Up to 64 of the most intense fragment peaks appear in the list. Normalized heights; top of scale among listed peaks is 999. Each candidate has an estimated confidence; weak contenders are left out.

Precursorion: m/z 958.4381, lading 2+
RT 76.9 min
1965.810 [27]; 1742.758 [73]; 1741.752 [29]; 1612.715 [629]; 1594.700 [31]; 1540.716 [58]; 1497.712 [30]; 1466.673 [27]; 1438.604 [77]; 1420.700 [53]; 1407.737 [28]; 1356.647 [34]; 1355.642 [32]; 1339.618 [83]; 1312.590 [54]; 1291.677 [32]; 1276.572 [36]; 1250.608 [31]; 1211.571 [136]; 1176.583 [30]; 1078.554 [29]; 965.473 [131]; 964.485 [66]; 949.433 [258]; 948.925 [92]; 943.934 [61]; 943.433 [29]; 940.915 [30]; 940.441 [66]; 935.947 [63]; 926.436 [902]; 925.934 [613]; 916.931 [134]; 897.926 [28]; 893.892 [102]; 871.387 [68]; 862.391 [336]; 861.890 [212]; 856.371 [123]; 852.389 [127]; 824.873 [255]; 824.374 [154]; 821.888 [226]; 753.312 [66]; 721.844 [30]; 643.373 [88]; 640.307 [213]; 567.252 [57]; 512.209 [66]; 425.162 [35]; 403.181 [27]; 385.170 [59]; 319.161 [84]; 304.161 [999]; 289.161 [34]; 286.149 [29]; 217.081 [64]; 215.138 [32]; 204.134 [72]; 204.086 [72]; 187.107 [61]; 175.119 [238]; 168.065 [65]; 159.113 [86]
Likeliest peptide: not identified
Observed mass: 1914.862 Da

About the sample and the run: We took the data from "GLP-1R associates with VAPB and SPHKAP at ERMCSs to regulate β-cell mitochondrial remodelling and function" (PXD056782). The sample under study is from Rattus norvegicus. The study asks how the activated GLP-1 receptor in pancreatic beta cells links to mitochondrial remodelling. Anti-FLAG co-immunoprecipitates from rat INS-1 832/3 cells stably expressing SNAP/FLAG-tagged human GLP-1R were analysed by label-free LC-MS/MS to define receptor interactors under vehicle versus brief agonist stimulation. Recorded for this sample: material: beta cell line (insulinoma cells); extract: anti-FLAG co-immunoprecipitate, on-bead tryptic digest. The digestion used trypsin. Spectra from Q Exactive, fragmentation method HCD.